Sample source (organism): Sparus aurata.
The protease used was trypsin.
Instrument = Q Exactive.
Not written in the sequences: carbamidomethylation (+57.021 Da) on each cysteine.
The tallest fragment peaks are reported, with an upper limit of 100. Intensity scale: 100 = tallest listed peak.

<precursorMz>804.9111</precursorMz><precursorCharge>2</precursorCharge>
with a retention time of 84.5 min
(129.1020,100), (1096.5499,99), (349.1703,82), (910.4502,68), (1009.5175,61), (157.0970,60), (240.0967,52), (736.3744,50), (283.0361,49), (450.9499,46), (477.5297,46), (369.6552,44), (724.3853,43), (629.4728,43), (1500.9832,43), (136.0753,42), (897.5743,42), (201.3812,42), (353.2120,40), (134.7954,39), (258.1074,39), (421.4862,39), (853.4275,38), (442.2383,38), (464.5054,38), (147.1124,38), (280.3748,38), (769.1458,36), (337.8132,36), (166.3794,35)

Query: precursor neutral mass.
The value is 1607.808 Da, the product of (m/z − 1.00728) and 2.

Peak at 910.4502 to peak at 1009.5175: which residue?
The two peaks differ by 99.0673; this matches valine (V), residue mass 99.0684.

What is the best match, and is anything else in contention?
GVEQVSVGELYVSDK (prob. 99%)

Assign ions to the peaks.
y1 +K 147.1124
y3 +SD 349.1703
y6 +LYV 724.3853
y7 +E 853.4275
y8 +G 910.4502
y9 +V 1009.5175
y10 +S 1096.5499
b2 +GV 157.0970
a2 129.1020
internal EQ-H2O 240.0967
internal EQ 258.1074
imm Y 136.0753

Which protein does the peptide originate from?
Asparagine--tRNA ligase, cytoplasmic (NARS1, A0A671V3Q9), residues 8 to 22.

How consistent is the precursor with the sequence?
The theoretical m/z is 804.9094, which gives an error of +2.1 ppm.

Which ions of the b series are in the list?
b2.

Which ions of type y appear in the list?
y1, y3, y6, y7, y8, y9 and y10.